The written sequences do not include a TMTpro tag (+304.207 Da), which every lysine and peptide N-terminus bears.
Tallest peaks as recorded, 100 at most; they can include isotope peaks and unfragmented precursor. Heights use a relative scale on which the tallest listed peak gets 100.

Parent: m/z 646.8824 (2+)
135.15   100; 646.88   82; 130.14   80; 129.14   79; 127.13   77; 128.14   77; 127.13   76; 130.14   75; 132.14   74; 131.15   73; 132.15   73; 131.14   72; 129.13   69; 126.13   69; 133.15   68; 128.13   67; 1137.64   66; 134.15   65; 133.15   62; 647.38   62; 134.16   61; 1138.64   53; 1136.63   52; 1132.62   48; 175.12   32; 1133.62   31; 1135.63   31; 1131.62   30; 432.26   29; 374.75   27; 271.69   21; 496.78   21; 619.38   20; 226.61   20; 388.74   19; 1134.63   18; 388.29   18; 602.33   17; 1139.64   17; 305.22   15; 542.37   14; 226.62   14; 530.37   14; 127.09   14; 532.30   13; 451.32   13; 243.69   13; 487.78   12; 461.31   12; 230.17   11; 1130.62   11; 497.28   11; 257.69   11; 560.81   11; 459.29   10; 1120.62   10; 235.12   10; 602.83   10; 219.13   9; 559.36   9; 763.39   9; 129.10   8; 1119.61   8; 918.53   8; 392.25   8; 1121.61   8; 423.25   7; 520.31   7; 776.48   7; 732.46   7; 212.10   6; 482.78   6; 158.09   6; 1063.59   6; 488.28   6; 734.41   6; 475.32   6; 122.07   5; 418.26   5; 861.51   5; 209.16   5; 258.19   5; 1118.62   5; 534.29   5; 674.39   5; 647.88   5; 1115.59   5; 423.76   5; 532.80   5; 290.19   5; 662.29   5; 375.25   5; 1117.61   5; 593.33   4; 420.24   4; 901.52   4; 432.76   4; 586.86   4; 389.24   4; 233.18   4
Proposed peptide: SQVIEGISR
Confidence: 0.99
Close rivals: -
Chemical formula: C49[13C]7H98N14[15N]2O18
Theoretical neutral mass: 1291.7421 Da
Bonds covered: 7 of 8
Source protein: Phosphofurin acidic cluster sorting protein 1 (Pacs1, Q8K212)
Taxon: Mus musculus
Fragment assignments:
y1: 175.12
y4: 432.26
y6: 674.39
y8: 901.52
b1: 392.25
b2: 520.31
b3: 619.38
b4: 732.46
b5: 861.51
b6: 918.53
y1-NH3: 158.09
precursor++: 646.88
intact tag: 305.22
tag reporter: 126.13
tag reporter: 127.13
tag reporter: 127.13
tag reporter: 128.13
tag reporter: 128.14
tag reporter: 129.13
tag reporter: 129.14
tag reporter: 130.14
tag reporter: 130.14
tag reporter: 131.14
tag reporter: 131.15
tag reporter: 132.14
tag reporter: 132.15
tag reporter: 133.15
tag reporter: 133.15
tag reporter: 134.15
tag reporter: 134.16
tag reporter: 135.15
precursor++ isotope: 647.38
precursor++ 2nd isotope: 647.88

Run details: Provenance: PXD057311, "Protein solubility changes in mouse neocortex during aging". Source species: Mus musculus. Recorded for this sample: run type: fraction series; material: neocortex; fraction: basic pH fraction 64. The proteins were cleaved with trypsin. How were the spectra acquired? On Orbitrap Exploris 480, using HCD.